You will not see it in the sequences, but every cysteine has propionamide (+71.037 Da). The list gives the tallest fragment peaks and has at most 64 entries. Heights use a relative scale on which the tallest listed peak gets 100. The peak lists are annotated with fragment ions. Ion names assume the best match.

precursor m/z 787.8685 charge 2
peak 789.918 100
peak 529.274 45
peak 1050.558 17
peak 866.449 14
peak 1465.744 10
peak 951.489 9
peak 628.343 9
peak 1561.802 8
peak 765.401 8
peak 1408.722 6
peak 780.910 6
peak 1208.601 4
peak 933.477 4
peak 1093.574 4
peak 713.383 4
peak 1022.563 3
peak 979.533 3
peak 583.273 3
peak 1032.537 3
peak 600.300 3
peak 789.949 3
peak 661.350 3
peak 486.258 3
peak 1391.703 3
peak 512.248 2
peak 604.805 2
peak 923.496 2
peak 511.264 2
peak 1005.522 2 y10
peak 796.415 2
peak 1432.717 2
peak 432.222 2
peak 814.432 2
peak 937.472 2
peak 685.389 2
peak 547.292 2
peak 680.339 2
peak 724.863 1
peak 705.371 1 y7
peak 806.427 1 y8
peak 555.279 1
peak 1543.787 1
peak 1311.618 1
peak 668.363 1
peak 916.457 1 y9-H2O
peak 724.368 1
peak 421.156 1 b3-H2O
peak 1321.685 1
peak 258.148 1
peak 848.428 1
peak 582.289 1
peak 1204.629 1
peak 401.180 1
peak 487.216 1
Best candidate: YTCMAQTVVDSASK 60%

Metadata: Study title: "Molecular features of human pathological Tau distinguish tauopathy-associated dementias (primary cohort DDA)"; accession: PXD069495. The specimen is from Homo sapiens. The sample: material: cerebral cortex; clinical group: Alzheimer disease; extract: sarkosyl-insoluble fraction. Protease: trypsin. Recorded on timsTOF Pro.